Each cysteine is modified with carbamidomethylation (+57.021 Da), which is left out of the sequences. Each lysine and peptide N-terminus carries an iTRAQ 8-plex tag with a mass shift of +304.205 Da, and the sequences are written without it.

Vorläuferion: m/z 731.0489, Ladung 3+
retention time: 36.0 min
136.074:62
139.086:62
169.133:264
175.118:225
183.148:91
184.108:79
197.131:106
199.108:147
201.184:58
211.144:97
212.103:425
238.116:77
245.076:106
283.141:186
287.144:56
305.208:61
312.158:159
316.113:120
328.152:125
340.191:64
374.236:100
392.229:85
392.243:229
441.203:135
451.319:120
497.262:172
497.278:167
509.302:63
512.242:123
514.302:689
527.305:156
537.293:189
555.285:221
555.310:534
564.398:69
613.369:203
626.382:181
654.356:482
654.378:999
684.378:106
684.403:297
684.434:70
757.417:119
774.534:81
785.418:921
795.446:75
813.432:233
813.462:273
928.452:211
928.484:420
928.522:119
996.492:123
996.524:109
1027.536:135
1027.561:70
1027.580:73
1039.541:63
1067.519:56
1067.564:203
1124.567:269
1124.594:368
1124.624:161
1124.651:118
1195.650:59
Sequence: SYVMPNAPVDEAVPLER
Reliability: 99%
PTMs: only the fixed ones
Molecular formula: C90[13C]7H155N24[15N]O30S
Calculated monoisotopic mass: 2190.1298 Da
Error: -2.2 ppm
Intensity explained: 66%
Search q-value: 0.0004
Organism: Felis catus
Peak annotations: 136.074: immonium Y | 169.133: int(PV-CO) | 175.118: y1 | 183.148: int(PL-CO) | 184.108: int(PN-CO) | 197.131: int(PV) | 211.144: int(PL) | 212.103: int(PN) | 245.076: int(DE) | 283.141: int(PNA) | 312.158: int(PVD) | 316.113: int(DEA) | 392.243: b1 | 497.278: y4-NH3 | 514.302: y4 | 527.305: a2 | 537.293: b2-H2O | 555.310: b2 | 613.369: y5 | 626.382: a3 | 654.378: b3 | 684.403: y6 | 785.418: b4 | 795.446: y7-H2O | 813.432: y7 | 928.484: y8 | 996.524: b6 | 1027.536: y9 | 1067.564: b7 | 1124.594: y10 | 1195.650: y11

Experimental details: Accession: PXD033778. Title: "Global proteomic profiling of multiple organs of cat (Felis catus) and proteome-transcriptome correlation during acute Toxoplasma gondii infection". The sample comes from Felis catus. The sample: time: 7 days post-infection. For digestion, trypsin was used. What were the spectra measured on? TripleTOF 5600.